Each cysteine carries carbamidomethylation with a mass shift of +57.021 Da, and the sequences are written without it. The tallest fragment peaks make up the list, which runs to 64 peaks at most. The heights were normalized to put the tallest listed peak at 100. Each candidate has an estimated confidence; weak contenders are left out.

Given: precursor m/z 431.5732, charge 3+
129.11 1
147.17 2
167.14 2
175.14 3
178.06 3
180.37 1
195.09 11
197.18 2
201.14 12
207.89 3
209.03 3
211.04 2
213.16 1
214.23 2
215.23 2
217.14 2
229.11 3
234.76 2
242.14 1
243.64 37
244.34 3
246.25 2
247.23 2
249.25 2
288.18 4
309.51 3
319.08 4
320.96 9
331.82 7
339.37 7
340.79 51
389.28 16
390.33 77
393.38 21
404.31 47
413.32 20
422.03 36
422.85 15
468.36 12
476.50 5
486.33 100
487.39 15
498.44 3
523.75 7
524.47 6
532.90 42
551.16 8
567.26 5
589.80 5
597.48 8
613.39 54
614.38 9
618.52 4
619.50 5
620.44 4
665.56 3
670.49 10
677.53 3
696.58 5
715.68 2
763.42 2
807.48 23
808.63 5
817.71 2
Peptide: DIIRDGHPTLR (very strong, 99%)
PTMs: none | Error: -1.5 ppm | Share of listed intensity explained: 63% | Bond coverage: 10 of 10 | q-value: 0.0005
Explained peaks:
175.14 y(1)
288.18 y(2)
389.28 y(3)
195.09 y(3)²⁺
486.33 y(4)
243.64 y(4)²⁺
340.79 y(6)²⁺
476.50 y(8)²⁺
532.90 y(9)²⁺
393.38 y(10)³⁺
229.11 b(2)
498.44 b(4)
613.39 b(5)
670.49 b(6)
807.48 b(7)
404.31 b(7)²⁺
468.36 y(4)-H2O
201.14 a(2)
487.39 y(4) isotope
614.38 b(5) isotope
808.63 b(7) isotope

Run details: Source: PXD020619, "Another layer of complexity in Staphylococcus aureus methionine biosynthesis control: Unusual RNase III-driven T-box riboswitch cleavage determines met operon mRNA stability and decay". Taxonomy: Staphylococcus aureus subsp. aureus str. Newman. Sample details: strain: Newman; material: cells; medium: chemically defined medium without methionine; treatment: methionine addition after methionine deprivation; dose: 10 mM methionine. The proteins had been digested by trypsin. MS2 resolution: low (0.5 m/z tolerance).